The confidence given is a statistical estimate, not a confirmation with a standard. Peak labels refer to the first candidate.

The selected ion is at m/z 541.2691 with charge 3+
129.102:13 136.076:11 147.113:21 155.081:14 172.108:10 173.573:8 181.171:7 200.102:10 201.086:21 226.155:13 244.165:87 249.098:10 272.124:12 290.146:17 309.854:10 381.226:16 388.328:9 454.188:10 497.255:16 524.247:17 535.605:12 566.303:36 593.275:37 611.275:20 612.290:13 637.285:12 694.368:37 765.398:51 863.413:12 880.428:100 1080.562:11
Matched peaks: 147.11 [y1], 244.17 [y2], 381.23 [y3], 566.30 [y5], 694.37 [y6], 765.40 [y7], 880.43 [y8], 497.26 [y9++], 1080.56 [y10], 200.10 [b2], 129.10 [y1-H2O], 226.16 [y2-H2O], 863.41 [y8-NH3], 454.19 [b5-NH3], 524.25 [b6-H2O], 611.28 [b7-H2O], 172.11 [a2], 201.09 [internal AE], 272.12 [internal AAE]
Best candidate: QAAEAASLDAQNAHPK
Probability: 99%
PTMs: none | Elemental formula: C67H108N22O25 | Calculated mass: 1620.7856 Da | Mass error: -0.1 ppm | Intensity explained: 76% | Bond coverage: 10 of 15 | From protein: Maternal protein tudor-like isoform X1 (LOC113498000, A0A7E5VZE7) | Residues: 891-906 | Stretches of unproven order: Q1-A2, A3-A6, N12-A13

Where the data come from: Species in the dataset: Spodoptera frugiperda and Trichoplusia ni. Sample details: strain: High Five; material: cells; extract: tryptic peptides, high pH reversed-phase prefractionated; method: MaxQuant Andromeda peak list, HCD FTMS. The digesting enzyme was trypsin. Where isotope peaks gave a fragment's charge, it was converted to its singly charged m/z.